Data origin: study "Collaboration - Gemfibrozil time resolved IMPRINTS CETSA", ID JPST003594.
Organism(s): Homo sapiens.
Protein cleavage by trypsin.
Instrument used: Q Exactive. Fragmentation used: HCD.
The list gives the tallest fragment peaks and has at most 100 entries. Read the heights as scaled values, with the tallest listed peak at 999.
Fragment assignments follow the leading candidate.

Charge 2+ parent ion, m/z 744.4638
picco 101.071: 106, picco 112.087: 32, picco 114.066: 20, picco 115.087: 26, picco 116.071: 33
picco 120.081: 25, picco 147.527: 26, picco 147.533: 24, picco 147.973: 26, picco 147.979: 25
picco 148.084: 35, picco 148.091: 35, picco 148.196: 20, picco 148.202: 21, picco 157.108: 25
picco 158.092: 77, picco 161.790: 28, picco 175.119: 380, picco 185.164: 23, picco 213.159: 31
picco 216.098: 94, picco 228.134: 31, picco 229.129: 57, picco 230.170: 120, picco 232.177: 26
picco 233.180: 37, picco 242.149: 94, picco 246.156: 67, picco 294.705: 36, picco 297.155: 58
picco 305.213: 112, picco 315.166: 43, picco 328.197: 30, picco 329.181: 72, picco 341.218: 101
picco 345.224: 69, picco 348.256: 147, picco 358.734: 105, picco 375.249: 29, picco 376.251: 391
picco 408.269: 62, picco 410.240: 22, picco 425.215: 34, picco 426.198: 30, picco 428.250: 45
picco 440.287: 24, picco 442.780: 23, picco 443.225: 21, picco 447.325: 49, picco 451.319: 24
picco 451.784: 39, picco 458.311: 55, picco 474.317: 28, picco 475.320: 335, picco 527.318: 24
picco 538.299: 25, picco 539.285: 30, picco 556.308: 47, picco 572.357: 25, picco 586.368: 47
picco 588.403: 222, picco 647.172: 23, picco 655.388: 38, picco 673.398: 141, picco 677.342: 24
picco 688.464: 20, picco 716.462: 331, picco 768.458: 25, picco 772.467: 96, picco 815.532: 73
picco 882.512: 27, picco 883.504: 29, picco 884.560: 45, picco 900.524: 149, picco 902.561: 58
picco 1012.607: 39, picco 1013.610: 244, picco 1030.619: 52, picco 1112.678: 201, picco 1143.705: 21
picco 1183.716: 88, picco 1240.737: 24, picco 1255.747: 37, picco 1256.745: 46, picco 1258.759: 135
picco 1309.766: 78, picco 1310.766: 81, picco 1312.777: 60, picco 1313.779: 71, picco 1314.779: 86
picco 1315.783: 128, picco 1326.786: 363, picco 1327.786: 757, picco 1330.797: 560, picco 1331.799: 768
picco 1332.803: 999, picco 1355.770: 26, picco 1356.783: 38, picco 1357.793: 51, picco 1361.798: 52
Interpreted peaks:
m/z 175.119: y1 +R
m/z 246.156: y2 +A
m/z 345.224: y3 +V
m/z 458.311: y4 +I
m/z 586.368: y5 +Q
m/z 673.398: y6 +S
m/z 772.467: y7 +V
m/z 900.524: y8 +Q
m/z 1013.610: y9 +I
m/z 1112.678: y10 +V
m/z 376.251: b1 +[+304.2071]-A
m/z 475.320: b2 +V
m/z 588.403: b3 +I
m/z 716.462: b4 +Q
m/z 815.532: b5 +V
m/z 902.561: b6 +S
m/z 1030.619: b7 +Q
m/z 1143.705: b8 +I
m/z 157.108: y1-H2O
m/z 158.092: y1-NH3
m/z 229.129: y2-NH3
m/z 328.197: y3-NH3
m/z 655.388: y6-H2O
m/z 882.512: y8-H2O
m/z 883.504: y8-NH3
m/z 1012.607: b7-H2O
m/z 348.256: a1
m/z 447.325: a2
m/z 688.464: a4
m/z 297.155: internal QVS-H2O
m/z 315.166: internal QVS
m/z 329.181: internal SQI
m/z 341.218: internal VIQ
m/z 428.250: internal IQVS
m/z 440.287: internal VIQV
m/z 443.225: internal QVSQ
m/z 101.071: immonium Q
m/z 112.087: immonium R-NH3
m/z 305.213: cleaved tag
Assignment: [+304.2071]-AVIQVSQIVAR (99%)
Theoretical neutral mass: 1486.9156 Da
Error: -1.7 ppm
Share of listed intensity explained: 41%
Bond coverage: 10 of 10
Organism: Homo sapiens
Observed mass: 1486.913 Da
Order not fixed by the main ion series: none